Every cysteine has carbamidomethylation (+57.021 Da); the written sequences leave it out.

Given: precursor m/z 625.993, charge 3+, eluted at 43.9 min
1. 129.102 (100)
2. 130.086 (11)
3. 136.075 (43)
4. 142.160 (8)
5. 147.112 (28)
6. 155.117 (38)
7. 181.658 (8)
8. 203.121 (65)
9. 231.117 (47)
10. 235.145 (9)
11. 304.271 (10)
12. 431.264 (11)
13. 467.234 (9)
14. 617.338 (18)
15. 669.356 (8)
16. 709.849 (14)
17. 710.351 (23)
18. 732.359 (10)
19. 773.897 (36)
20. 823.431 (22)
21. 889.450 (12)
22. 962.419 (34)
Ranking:
  VMVKGGTLKDDDWGNIK | very strong
Monoisotopic mass: 1874.9560 Da
Explained intensity: 74%
Backbone bonds with an ion: 8 of 16
Protein's organism: Homo sapiens
Order taken from the database: V1-M2, G5-K9, G14-I16
Fragment ions: 129.102 y1-H2O+, 130.086 y1-NH3+, 147.112 y1+, 203.121 a2+, 231.117 b2+, 431.264 y4+, 617.338 y5+, 709.849 y13++, 710.351 y13++ M+1, 732.359 y6+, 773.897 y14++, 823.431 y15++, 962.419 y8+

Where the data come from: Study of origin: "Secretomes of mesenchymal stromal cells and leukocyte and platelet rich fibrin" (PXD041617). The sample was prepared from Homo sapiens. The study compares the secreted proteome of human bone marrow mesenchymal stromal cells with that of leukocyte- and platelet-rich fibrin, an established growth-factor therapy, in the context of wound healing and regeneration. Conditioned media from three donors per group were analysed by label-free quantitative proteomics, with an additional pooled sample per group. Recorded for this sample: material: L-PRF conditioned medium; extract: conditioned medium, 3 kDa ultrafiltration. Protease: trypsin. Instrument = LTQ Orbitrap Elite; fragmentation = HCD.